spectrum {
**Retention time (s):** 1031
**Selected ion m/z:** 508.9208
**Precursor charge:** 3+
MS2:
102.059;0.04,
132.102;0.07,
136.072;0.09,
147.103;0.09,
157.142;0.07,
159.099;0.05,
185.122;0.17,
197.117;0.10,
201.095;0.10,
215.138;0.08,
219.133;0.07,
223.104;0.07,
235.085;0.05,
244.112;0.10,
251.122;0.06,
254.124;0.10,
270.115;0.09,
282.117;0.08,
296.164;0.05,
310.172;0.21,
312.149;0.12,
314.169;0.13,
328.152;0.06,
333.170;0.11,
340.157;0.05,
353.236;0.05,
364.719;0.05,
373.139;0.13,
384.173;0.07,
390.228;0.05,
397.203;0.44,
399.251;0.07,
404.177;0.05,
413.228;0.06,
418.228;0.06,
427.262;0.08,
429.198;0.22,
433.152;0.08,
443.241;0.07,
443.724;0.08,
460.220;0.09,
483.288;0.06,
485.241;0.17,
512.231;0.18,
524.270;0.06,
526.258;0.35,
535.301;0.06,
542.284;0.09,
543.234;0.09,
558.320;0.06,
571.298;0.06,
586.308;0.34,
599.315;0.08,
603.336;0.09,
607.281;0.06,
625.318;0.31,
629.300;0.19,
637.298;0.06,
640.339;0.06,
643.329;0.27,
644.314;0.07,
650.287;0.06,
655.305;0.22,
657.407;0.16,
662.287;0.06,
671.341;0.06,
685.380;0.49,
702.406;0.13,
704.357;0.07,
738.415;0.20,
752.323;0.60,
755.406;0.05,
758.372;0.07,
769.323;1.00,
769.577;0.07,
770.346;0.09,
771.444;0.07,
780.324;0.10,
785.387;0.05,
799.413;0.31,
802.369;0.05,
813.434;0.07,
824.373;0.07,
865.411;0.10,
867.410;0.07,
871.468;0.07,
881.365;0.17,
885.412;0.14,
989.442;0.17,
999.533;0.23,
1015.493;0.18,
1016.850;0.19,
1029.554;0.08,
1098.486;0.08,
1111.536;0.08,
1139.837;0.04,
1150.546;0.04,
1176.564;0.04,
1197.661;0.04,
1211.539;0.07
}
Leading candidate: IAELDTLNEESYK (confidence 99%)
Theoretical neutral mass: 1523.7355 Da
Mass error: +3.3 ppm
Share of listed intensity explained: 43%
Backbone bonds with an ion: 10 of 12
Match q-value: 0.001
From protein: 14-3-3 protein beta/alpha (YWHAB, P31946)
Taxon: Homo sapiens
Fragment annotation: 185.122: b2, 296.164: b3-H2O, 310.172: y2, 314.169: b3, 328.152: y5(2+), 373.139: internal NEE, 397.203: y3, 427.262: b4, 429.198: internal AELD, 524.270: b5-H2O, 526.258: y4, 542.284: b5, 625.318: b6-H2O, 637.298: y5-H2O, 643.329: b6, 655.305: y5, 662.287: y11-NH3(2+), 738.415: b7-H2O, 752.323: y6-NH3, 769.323: y6, 865.411: y7-NH3, 999.533: b9, 1098.486: y9, 1111.536: b10-NH3, 1211.539: y10

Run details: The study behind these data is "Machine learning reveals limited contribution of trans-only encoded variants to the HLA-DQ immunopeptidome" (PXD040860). Species of origin: Homo sapiens. Recorded for this sample: run type: fraction series; strain: IHW09093; material: HLA-homozygous B lymphoblastoid cells; medium: RPMI with 15% fetal bovine serum and sodium pyruvate; extract: HLA-DQ-bound peptides (SPVL3 antibody affinity eluate); fraction: RP-HPLC fraction 20. Proteolytic digestion was not part of the sample preparation. What were the spectra measured on? TripleTOF 5600.